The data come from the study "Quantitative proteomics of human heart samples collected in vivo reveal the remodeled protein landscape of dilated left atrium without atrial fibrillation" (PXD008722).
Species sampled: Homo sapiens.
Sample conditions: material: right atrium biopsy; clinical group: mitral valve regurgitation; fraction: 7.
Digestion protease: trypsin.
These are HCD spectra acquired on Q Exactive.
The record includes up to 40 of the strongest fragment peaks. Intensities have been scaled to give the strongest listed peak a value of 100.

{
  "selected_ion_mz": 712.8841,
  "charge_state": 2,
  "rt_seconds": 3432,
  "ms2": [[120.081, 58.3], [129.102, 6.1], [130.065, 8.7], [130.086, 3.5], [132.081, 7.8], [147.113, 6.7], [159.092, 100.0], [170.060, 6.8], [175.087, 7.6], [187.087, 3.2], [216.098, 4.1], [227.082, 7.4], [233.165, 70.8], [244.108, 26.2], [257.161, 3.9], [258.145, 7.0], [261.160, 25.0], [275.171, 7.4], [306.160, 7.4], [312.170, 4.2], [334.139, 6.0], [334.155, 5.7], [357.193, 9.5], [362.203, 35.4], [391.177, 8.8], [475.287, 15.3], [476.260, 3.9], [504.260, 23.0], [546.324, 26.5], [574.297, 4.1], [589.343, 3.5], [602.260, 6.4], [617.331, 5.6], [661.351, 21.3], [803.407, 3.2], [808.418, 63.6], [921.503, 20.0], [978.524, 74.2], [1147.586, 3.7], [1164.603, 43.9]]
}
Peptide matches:
1. LFWGIFDALSQK, 99%
Modified residues: none
Molecular formula: C70H101N15O17
Matched intensity: 91%
Bonds covered: 10 of 11
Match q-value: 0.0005
From protein: Ryanodine receptor 2 (RYR2, Q92736)
Location: 2644-2655
Protein's organism: Homo sapiens
Marked peaks: y1 = 147.113, y2 = 275.171, y3 = 362.203, y4 = 475.287, y5 = 546.324, y6 = 661.351, y7 = 808.418, y8 = 921.503, y9 = 978.524, y10 = 1164.603, b2 = 261.160, b4 = 504.260, y1-H2O = 129.102, y1-NH3 = 130.086, y2-H2O = 257.161, y2-NH3 = 258.145, y10-NH3 = 1147.586, y10-NH3++ = 574.297, a2 = 233.165, int. SQ = 216.098, int. WG = 244.108, int. FW-CO = 306.160, int. FDA = 334.139, int. FW = 334.155, int. WGI = 357.193, int. FWG = 391.177, F immonium = 120.081, W immonium = 159.092